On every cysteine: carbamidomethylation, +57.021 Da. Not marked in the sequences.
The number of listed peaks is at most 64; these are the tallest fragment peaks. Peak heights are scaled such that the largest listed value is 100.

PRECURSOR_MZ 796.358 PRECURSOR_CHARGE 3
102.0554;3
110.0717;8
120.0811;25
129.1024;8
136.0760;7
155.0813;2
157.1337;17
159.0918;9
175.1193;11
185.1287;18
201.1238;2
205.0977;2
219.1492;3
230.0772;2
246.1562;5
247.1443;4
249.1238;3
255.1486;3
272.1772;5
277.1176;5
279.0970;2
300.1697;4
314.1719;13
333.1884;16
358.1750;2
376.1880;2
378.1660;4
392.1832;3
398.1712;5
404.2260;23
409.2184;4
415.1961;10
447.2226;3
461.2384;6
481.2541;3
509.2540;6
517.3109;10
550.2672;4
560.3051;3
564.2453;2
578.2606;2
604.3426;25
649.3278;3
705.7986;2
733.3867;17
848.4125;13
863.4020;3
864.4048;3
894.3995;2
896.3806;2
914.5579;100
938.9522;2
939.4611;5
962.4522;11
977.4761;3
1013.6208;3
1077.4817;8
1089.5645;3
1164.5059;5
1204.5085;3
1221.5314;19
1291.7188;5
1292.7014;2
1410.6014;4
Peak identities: y1 +R at 175.1193, y2 +A at 246.1562, y3 +S at 333.1884, y4 +A at 404.2260, y5 +L at 517.3109, y6 +S at 604.3426, y7 +E at 733.3867, y8 +D at 848.4125, y10 +DN at 1077.4817, y11 +S at 1164.5059, y12 +G at 1221.5314, b2 +AL at 185.1287, b3 +E at 314.1719, b4 +F at 461.2384, b5 +V at 560.3051, b9 at 962.4522, y12-NH3 at 1204.5085, a2 at 157.1337, internal-SL at 201.1238, internal-GF at 205.0977, internal-FV-CO at 219.1492, internal-DN at 230.0772, internal-FV at 247.1443, internal-EF-CO at 249.1238, internal-EF at 277.1176, internal-EFV-H2O at 358.1750, internal-EFV at 376.1880, internal-FVEA at 447.2226, Imm-E at 102.0554, Imm-F at 120.0811
Candidates, best first:
#1 ALEFVEADSGFGSDNDESLASAR 99%
Mods: none; Formula: C100H151N27O41; Explained intensity: 54%; Bonds covered: 16 of 22; From protein: peptidylprolyl isomerase (Tb10.61.0180, Q387Q5); Location: 302-324; Observed mass: 2386.052 Da; Order not shown by the fragments: A1-L2, E6-S9, G10-F11, D14-N15

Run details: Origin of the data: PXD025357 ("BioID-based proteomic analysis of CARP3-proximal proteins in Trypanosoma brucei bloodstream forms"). Source species: Trypanosoma brucei. Recorded for this sample: material: cells; time: bloodstream form. Proteolytic enzyme: trypsin. Mass spectrometer: Q Exactive. The peak lists were processed by MaxQuant, which moves fragments of known charge to their 1+ m/z.